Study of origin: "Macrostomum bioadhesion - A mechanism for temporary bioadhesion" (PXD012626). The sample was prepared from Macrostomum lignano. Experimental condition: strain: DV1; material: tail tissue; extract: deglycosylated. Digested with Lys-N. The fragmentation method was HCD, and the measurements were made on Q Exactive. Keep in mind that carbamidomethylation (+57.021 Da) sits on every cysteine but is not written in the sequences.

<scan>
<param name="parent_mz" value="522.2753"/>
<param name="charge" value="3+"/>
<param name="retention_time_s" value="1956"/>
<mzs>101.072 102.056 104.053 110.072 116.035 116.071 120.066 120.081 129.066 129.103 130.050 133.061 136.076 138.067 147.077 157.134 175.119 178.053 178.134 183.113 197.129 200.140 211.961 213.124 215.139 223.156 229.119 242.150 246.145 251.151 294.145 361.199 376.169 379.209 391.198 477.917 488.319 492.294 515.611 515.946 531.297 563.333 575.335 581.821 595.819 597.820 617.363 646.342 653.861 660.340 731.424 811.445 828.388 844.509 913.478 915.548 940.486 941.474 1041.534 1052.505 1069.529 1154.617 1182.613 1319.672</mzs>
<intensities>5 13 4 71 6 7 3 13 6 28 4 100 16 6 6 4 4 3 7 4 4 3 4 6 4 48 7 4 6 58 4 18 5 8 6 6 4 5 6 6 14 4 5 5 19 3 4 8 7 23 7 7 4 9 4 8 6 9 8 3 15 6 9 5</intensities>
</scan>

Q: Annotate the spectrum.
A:
133.061 → y1+
246.145 → y2+
251.151 → b2+
379.209 → b3+
492.294 → b4+
563.333 → b5+
531.297 → b9++
595.819 → b10++
1319.672 → b11+
660.340 → b11++
116.035 → y1-NH3+
229.119 → y2-NH3+
361.199 → b3-H2O+
223.156 → a2+
242.150 → internal-LQ
101.072 → imm. Q
102.056 → imm. E
110.072 → imm. H

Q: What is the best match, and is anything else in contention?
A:
  HLQLAIRNDEELN 0.99

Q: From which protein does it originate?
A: Histone H2A (BOX15_Mlig006486g1, A0A267EPL1), residues 100 to 112 (shared; other genes: 6).